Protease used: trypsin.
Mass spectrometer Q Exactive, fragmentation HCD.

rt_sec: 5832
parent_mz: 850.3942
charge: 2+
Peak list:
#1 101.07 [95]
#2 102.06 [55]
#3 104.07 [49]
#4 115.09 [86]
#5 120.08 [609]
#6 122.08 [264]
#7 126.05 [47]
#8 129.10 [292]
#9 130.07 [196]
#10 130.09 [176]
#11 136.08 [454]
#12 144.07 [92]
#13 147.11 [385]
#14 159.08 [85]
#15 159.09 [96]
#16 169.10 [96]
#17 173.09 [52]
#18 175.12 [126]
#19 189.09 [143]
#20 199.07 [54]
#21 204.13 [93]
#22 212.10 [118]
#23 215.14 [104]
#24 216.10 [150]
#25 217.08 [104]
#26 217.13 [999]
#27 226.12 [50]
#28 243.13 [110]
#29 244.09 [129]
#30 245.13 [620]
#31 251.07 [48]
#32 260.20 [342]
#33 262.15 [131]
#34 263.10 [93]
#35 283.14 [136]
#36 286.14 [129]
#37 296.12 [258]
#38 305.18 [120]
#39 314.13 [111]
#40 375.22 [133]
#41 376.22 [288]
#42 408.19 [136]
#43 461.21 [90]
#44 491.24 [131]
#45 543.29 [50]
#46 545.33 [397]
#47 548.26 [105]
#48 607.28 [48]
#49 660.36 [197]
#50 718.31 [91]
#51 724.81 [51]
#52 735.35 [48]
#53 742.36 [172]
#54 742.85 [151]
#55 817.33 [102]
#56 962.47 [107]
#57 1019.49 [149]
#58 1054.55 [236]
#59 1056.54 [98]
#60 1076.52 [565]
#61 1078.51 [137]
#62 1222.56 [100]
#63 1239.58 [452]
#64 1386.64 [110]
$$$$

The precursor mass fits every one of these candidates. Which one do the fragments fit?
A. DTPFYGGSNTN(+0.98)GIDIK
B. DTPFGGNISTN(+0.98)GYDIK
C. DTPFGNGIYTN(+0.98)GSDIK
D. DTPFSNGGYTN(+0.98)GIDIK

A - DTPFYGGSNTN(+0.98)GIDIK.

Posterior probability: 0.99
Identified fragments: 120.08: imm. F, 129.10: y1-H2O, 130.09: y1-NH3, 136.08: imm. Y, 147.11: y1, 189.09: a2, 199.07: b2-H2O, 216.10: internal NT, 217.08: b2, 217.13: internal PF-CO, 245.13: internal PF, 260.20: y2, 286.14: a3, 296.12: b3-H2O, 314.13: b3, 375.22: y3, 408.19: internal PFY, 461.21: b4, 545.33: y5, 660.36: y6, 742.36: y14++, 962.47: y9, 1019.49: y10, 1076.52: y11, 1222.56: y12-NH3, 1239.58: y12, 1386.64: y13